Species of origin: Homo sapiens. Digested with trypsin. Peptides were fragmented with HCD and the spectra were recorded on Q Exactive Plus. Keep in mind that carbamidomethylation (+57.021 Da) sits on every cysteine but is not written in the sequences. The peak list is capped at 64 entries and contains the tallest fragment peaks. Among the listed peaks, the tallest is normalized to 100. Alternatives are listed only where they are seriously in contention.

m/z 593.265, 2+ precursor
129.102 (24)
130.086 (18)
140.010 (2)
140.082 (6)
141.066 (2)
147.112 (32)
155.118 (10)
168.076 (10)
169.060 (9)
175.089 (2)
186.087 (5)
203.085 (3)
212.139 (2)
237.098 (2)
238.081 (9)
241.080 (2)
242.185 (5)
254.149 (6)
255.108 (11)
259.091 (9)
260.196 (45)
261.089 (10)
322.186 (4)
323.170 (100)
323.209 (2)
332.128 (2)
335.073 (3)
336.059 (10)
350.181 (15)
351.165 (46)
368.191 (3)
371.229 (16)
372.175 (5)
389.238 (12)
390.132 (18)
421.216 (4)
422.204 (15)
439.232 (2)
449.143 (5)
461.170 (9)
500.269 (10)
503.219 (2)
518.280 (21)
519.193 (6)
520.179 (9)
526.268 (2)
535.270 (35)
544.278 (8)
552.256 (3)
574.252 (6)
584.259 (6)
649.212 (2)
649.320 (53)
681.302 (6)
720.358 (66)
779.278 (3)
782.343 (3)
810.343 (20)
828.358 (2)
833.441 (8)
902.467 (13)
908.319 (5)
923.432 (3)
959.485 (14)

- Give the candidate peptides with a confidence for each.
  QGS(+79.97)LAMEELK
Estimated confidence: 99%
Close rivals: nothing close

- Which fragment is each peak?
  {"y1-H2O": 129.102, "y1-NH3": 130.086, "y1": 147.112, "b2-H2O": 168.076, "b2-NH3": 169.060, "int AM-CO": 175.089, "b2": 186.087, "int AM": 203.085, "int EE-H2O": 241.080, "y2-H2O": 242.185, "b3-H3PO4": 255.108, "int EE": 259.091, "y2": 260.196, "int ME": 261.089, "int AME": 332.128, "b3-H2O": 335.073, "b3-NH3": 336.059, "b4-H3PO4": 368.191, "y3-H2O": 371.229, "int EEL": 372.175, "y3": 389.238, "int MEE": 390.132, "b5-H3PO4": 439.232, "b4-NH3": 449.143, "int AMEE": 461.170, "y4-H2O": 500.269, "int MEEL": 503.219, "y4": 518.280, "b5-H2O": 519.193, "b5-NH3": 520.179, "precursor-H3PO4++": 544.278, "precursor-H2O++": 584.259, "y5": 649.320, "y6": 720.358, "b7-H2O": 779.278, "b8-H3PO4": 828.358, "y7": 833.441, "y8-H3PO4": 902.467, "b8-H2O": 908.319, "y9-H3PO4": 959.485}

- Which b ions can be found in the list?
  b2.